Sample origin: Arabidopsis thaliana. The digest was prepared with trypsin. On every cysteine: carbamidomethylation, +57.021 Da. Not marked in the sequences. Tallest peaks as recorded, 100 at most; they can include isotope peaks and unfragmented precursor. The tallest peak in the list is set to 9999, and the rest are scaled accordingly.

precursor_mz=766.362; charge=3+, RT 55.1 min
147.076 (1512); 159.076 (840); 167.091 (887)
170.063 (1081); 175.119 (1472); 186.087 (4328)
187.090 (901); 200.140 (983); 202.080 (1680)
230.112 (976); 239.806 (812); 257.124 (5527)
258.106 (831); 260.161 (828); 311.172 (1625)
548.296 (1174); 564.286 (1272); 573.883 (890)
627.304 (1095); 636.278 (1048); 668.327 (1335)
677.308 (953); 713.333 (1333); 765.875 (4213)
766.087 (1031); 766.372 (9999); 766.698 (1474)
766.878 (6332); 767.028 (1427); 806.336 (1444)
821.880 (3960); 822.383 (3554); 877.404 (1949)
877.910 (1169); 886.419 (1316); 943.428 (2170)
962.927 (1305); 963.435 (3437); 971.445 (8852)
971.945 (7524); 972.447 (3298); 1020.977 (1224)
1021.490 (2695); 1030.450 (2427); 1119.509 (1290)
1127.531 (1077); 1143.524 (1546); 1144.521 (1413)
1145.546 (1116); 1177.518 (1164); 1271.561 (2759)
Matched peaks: y1 = 175.119, y6 = 677.308, y7 = 806.336, y10 = 1143.524, y11 = 1271.561, y15++ = 821.880, y18++ = 971.445, y19++ = 1020.977, b2 = 186.087, b3 = 257.124, y16-NH3++ = 877.404, y18-NH3++ = 962.927, SN internal = 202.080, EQ-CO internal = 230.112, EQ internal = 258.106, b2 iso1 = 187.090, y15++ iso1 = 822.383, y16-NH3++ iso1 = 877.910, y18++ iso1 = 971.945, y18++ iso2 = 972.447, y10 iso1 = 1144.521
Likeliest peptide: ANAVGNQGSNIQLSHEMGEQGR
Assignment confidence: fairly confident
Elemental formula: C91H149N33O35S
Explained intensity: 49%
Cleavages seen: 9 of 21
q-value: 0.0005
Measured neutral mass: 2296.064 Da
Residues whose order the peaks leave open: A1-N2, G5-Q7, G8-I11, L13-H15, M17-G21